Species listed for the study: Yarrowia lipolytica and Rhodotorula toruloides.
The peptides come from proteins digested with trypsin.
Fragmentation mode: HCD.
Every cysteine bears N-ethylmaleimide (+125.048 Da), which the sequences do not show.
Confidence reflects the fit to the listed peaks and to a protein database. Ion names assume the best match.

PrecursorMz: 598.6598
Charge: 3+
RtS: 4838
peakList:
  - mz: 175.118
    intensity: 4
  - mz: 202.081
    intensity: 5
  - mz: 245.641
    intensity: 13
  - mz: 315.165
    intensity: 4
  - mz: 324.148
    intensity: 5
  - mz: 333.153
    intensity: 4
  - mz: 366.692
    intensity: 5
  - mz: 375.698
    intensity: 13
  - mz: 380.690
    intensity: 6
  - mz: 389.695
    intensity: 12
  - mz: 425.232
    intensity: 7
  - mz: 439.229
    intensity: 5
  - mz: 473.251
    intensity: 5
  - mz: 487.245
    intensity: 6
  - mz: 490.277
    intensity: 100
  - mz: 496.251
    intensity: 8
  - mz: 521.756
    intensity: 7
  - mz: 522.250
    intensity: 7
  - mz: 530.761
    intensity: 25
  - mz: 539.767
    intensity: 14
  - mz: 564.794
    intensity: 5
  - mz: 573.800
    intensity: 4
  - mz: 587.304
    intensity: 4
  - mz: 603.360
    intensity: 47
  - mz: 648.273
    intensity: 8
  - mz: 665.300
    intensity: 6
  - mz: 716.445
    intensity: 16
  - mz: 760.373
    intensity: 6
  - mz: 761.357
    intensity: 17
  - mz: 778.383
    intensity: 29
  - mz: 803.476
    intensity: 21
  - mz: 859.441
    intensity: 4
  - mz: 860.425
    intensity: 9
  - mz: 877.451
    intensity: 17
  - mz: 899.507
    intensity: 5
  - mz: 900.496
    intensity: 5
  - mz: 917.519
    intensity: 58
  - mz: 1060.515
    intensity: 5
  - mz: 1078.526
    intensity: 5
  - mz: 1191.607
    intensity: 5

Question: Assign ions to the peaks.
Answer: y1 at 175.12 | y4 at 490.28 | y4^2 at 245.64 | y5 at 603.36 | y6 at 716.45 | y7 at 803.48 | y8 at 917.52 | b6 at 665.30 | b6^2 at 333.15 | b7 at 778.38 | b7^2 at 389.70 | b8 at 877.45 | b8^2 at 439.23 | b9^2 at 496.25 | b10 at 1078.53 | b10^2 at 539.77 | b11 at 1191.61 | y4-NH3 at 473.25 | y8-H2O at 899.51 | y8-NH3 at 900.50 | b6-NH3 at 648.27 | b6-H2O^2 at 324.15 | b7-H2O at 760.37 | b7-NH3 at 761.36 | b7-H2O^2 at 380.69 | b8-H2O at 859.44 | b8-NH3 at 860.43 | b9-H2O^2 at 487.25 | b10-H2O at 1060.52 | b10-H2O^2 at 530.76 | b11-H2O^2 at 587.30 | int. NS at 202.08 | int. NSL at 315.17

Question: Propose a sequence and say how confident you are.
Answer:
1. QLGHDNLVNSLLPAFR: 99%

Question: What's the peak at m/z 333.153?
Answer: The peak at m/z 333.153 is the ion b6^2, which here means the first 6 residues (QLGHDN), charge 2+.